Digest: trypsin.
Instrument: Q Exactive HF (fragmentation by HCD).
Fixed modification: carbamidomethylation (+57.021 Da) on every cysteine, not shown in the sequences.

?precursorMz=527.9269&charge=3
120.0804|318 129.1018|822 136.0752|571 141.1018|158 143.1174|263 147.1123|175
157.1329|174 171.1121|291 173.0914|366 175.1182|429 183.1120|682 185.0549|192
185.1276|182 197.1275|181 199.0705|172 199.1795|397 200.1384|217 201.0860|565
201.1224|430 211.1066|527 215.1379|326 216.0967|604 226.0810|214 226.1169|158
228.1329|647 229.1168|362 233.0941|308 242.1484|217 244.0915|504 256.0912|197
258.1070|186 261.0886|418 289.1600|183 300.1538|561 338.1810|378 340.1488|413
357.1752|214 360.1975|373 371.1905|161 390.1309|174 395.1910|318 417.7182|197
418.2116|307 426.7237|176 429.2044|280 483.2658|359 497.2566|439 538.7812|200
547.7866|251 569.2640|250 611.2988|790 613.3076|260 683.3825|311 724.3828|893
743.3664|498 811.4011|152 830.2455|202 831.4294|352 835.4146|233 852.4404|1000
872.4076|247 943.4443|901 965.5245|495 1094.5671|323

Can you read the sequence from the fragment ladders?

Neutral mass 1580.759 Da (precursor m/z 527.9269, 3+).

y ladder, read from the C-terminal end, beginning with water plus a proton (19.018):
y1 175.1182: +156.1004 = R
y2 289.1600: +114.0418 = N
y3 360.1975: +71.0375 = A
y4 497.2566: +137.0591 = H
y5 611.2988: +114.0422 = N
y6 724.3828: +113.0840 = L/I
y7 852.4404: +128.0576 = Q
y8 965.5245: +113.0841 = L/I
y9 1094.5671: +129.0426 = E
End of the y ladder to MH+: 487.20 = a gap (residues unknown)

Here is the b series, read from the N-terminus and starting from a proton (1.007):
b2 228.1329: +227.1256 = a mass that would fit A + R, or L/I + N, or Q + V
b3 357.1752: +129.0423 = E

The complement of y 1094.5671 lies 131.03 from b 357.1752: M

These singly charged ions give only part of the sequence: <gap 227.1256>EMELQLNHANR. Mass does not tell L from I, so L stands for either.

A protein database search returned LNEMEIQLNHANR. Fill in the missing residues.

The gap of 227.1256 is LN, calculated 227.127.
Its calculated mass is 1580.773 Da, and the precursor gives 1580.759.

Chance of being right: 99%
Identified fragments: 175.1182 (y1), 289.1600 (y2), 360.1975 (y3), 497.2566 (y4), 611.2988 (y5), 724.3828 (y6), 852.4404 (y7), 426.7237 (y7(2+)), 965.5245 (y8), 483.2658 (y8(2+)), 1094.5671 (y9), 547.7866 (y9(2+)), 613.3076 (y10(2+)), 228.1329 (b2), 357.1752 (b3), 835.4146 (y7-17), 418.2116 (y7-17(2+)), 538.7812 (y9-18(2+)), 211.1066 (b2-17), 340.1488 (b3-17), 200.1384 (a2), 371.1905 (internal EIQ), 390.1309 (internal EME)